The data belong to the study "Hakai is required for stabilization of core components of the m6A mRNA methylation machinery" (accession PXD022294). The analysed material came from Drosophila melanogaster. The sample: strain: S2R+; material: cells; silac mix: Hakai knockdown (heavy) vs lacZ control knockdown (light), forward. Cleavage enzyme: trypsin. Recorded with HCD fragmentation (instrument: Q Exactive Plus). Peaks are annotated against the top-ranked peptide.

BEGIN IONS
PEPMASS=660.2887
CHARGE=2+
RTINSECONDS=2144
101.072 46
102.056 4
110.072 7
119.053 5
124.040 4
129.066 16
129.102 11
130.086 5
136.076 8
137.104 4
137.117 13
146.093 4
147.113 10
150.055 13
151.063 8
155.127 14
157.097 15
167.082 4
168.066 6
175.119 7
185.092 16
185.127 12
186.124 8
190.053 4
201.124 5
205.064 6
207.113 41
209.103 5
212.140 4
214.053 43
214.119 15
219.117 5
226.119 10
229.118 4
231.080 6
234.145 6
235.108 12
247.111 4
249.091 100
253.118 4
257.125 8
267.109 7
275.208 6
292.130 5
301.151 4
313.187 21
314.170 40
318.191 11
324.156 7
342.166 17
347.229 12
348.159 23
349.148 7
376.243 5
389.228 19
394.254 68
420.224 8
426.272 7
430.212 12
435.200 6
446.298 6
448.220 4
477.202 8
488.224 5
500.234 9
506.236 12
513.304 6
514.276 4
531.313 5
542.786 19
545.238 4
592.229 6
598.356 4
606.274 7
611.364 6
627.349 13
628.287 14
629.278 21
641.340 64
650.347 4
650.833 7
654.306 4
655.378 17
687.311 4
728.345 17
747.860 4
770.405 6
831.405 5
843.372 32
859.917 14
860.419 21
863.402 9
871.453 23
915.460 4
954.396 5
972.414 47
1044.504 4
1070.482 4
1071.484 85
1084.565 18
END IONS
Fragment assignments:
| m/z | ion |
|---|---|
| 185.127 | y1 |
| 314.170 | y2 |
| 500.234 | y4 |
| 629.278 | y5 |
| 728.345 | y6 |
| 843.372 | y7 |
| 972.414 | y8 |
| 1071.484 | y9 |
| 249.091 | b2 |
| 348.159 | b3 |
| 477.202 | b4 |
| 592.229 | b5 |
| 954.396 | y8-H2O |
| 185.092 | b2-CH4SO |
| 231.080 | b2-H2O |
| 628.287 | parent-CH4SO^2 |
| 102.056 | Imm-E |
Sequence: TM[Oxidation]VEDVEADER[Label:13C(6)15N(4)]
How sure: 99%
Modifications: oxidation on M2 and a heavy SILAC label on R11; Theoretical neutral mass: 1318.5586 Da; Mass error: +3.2 ppm; Bond coverage: 8 of 10; Source protein: DNA primase large subunit (Prim2, Q9VPH2); Protein's organism: Drosophila melanogaster; Precursor neutral mass: 1318.563 Da; Residues the ladder does not order: T1-M2, A8-D9